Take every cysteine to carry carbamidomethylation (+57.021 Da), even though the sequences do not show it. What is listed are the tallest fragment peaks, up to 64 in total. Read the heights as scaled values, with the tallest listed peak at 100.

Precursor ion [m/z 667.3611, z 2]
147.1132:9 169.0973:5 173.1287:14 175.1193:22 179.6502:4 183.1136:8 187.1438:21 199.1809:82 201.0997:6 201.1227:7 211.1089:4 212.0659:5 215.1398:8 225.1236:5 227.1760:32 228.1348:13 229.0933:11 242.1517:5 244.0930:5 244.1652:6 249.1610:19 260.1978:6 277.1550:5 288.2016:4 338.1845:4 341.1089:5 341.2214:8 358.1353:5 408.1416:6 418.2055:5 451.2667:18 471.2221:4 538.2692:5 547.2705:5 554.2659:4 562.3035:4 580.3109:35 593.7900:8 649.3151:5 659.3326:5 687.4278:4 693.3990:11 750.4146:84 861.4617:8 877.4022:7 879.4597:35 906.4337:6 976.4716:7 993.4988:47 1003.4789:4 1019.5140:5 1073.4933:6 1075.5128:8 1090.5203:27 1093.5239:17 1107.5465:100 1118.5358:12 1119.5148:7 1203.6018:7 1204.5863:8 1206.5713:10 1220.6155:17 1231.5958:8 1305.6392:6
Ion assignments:
  175.12 y1
  199.18 a2
  201.10 int(NN-CO)
  227.18 b2
  228.13 int(LN)
  229.09 int(NN)
  244.09 int(NE)
  249.16 int(YL-CO)
  277.16 int(YL)
  288.20 y2
  341.22 b3
  358.14 int(NNE)
  451.27 y3
  471.22 int(LNNE)
  562.30 y4-H2O
  580.31 y4
  693.40 y5
  750.41 y6
  879.46 y7
  976.47 y8-NH3
  993.50 y8
  1090.52 y9-NH3
  1107.55 y9
  1203.60 y10-NH3
Shortlist:
* ILNNEGIEYLR 0.99
Modifications: none
Chemical formula: C59H96N16O19
Calculated mass: 1332.7038 Da
Intensity explained: 67%
Backbone bonds with an ion: 9 of 10
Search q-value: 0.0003
Precursor neutral mass: 1332.708 Da
Cleavage: one end was not made by the enzyme
Order not fixed by the main ion series: none

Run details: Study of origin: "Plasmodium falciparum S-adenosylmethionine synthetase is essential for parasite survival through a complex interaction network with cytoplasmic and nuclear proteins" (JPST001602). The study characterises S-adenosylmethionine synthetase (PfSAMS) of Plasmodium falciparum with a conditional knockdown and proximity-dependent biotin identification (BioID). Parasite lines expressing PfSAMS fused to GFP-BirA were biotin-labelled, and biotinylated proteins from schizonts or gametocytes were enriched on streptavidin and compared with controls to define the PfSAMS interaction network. Sample conditions: organism: Plasmodium falciparum; strain: NF54; extract: streptavidin pull-down of biotinylated proteins; method: nanoLC-MS/MS Orbitrap Exploris 480 DDA positive mode. Protease for the digest: trypsin. The data were collected using HCD fragmentation.